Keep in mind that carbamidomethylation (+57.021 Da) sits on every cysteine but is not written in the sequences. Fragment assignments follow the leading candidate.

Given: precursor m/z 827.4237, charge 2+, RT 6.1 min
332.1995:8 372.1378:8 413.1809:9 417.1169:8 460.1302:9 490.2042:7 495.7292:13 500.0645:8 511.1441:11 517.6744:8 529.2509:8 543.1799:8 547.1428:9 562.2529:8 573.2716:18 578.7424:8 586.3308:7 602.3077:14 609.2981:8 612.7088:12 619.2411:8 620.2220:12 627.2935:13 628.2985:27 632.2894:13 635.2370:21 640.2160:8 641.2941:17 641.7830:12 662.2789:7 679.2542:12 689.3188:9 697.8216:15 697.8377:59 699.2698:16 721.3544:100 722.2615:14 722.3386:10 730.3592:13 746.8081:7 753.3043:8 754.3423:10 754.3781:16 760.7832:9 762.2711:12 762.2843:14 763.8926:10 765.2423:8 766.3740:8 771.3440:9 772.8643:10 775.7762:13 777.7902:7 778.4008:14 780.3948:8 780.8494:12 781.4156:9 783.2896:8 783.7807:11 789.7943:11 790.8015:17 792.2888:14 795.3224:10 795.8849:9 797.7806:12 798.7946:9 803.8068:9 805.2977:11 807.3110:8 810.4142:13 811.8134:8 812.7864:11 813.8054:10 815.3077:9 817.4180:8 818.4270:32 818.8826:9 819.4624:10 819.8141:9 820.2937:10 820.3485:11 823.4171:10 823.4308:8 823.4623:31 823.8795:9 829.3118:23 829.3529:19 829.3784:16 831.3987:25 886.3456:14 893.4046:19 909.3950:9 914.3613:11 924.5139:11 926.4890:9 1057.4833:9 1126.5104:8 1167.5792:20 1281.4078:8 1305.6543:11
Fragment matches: b3-H2O (332.1995) | b9++ (529.2509) | b5 (602.3077) | b11-H2O++ (632.2894) | b11++ (641.2941) | b12-NH3++ (689.3188) | b12++ (697.8377) | y12++ (721.3544) | b6 (730.3592) | b13++ (754.3781) | prec-H2O++ (818.4270) | y7 (823.4623) | b7 (831.3987) | y8 (924.5139) | b9 (1057.4833) | b10-H2O (1126.5104) | y10 (1167.5792)
Possible peptides:
#1 VLHHDQTPESHILK [0.90]
Mods: none
Formula: C73H116N22O22
Calculated mass: 1652.8635 Da
Explained intensity: 30%
Cleavages seen: 9 of 13
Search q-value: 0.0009
Measured neutral mass: 1652.833 Da
Termini: one end was not made by the enzyme
Order not shown by the fragments: V1-L2, P8-E9, S10-H11

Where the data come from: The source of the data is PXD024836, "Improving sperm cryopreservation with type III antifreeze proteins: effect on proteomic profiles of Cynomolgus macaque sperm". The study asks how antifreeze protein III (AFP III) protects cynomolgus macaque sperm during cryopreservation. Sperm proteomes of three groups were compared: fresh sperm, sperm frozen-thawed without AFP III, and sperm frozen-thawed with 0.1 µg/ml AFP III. Experimental condition: organism: Macaca fascicularis; material: sperm. Cleavage enzyme: trypsin. Analysis was carried out on timsTOF Pro.